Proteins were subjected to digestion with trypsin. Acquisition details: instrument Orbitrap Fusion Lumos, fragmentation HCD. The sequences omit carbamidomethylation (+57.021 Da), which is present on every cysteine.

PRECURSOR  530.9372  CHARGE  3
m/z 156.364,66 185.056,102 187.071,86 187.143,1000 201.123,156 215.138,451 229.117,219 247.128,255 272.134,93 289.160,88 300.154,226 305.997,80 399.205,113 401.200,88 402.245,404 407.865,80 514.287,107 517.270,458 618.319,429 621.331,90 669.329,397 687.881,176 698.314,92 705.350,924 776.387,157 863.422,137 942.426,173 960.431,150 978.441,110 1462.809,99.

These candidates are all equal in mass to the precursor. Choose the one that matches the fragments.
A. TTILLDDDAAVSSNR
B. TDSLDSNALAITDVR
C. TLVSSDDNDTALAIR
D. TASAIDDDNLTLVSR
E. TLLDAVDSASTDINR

E
How many b and y ions does each candidate match? 1 for A, 0 for B, 1 for C, 0 for D and 10 for E.

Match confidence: 99%
Fragment ions: 187.071 int(DA), 187.143 a2, 201.123 int(LD-CO), 215.138 b2, 229.117 int(LD), 272.134 y2-NH3, 289.160 y2, 300.154 int(LDA), 402.245 y3, 514.287 b5, 517.270 y4, 618.319 y5, 705.350 y6, 776.387 y7, 863.422 y8, 960.431 y9-H2O, 978.441 y9